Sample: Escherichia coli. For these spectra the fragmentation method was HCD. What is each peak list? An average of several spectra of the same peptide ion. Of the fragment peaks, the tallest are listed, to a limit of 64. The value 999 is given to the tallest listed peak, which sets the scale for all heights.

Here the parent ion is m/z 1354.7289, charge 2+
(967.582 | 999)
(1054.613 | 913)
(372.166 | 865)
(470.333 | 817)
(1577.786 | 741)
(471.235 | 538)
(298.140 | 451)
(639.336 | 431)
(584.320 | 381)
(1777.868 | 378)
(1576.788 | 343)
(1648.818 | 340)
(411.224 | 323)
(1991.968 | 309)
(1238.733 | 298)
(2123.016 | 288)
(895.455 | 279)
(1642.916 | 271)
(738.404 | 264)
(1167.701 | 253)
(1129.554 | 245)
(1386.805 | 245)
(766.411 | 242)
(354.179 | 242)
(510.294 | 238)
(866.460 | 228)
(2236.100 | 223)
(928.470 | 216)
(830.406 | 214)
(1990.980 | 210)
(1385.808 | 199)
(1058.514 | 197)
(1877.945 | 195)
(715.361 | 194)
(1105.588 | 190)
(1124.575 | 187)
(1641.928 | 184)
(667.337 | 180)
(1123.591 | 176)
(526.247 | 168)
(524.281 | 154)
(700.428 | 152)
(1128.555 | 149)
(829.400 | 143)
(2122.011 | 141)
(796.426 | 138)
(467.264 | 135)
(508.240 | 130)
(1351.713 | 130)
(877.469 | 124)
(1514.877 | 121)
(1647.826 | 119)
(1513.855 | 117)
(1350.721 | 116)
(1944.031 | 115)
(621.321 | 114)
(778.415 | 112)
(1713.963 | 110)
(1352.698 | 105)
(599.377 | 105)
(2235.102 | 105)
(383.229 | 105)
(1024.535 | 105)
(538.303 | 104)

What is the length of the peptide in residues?
26 residues.

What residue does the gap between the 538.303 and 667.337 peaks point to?
The residue matching the gap of 129.034 is glutamate (E), residue mass 129.043.

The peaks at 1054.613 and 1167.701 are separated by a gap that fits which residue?
The distance between the peaks is 113.088, which fits the residue mass of leucine or isoleucine (L/I), 113.084.

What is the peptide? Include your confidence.
PQQLAEVTEAGAQFAISPGLTEPLLK 0.99

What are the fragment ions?
- 354.179: b3
- 467.264: b4
- 470.333: y4
- 538.303: b5
- 599.377: y5
- 667.337: b6
- 700.428: y6
- 766.411: b7
- 967.582: y9
- 1054.613: y10
- 1124.575: b11
- 1167.701: y11
- 1238.733: y12
- 1385.808: y13
- 1386.805: y13 isotope
- 1513.855: y14
- 1514.877: y14 isotope
- 1641.928: y16
- 1642.916: y16 isotope
- 1877.945: b19-18

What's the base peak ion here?
The ion y9 accounts for m/z 967.582: the last 9 residues (PGLTEPLLK), charge 1+.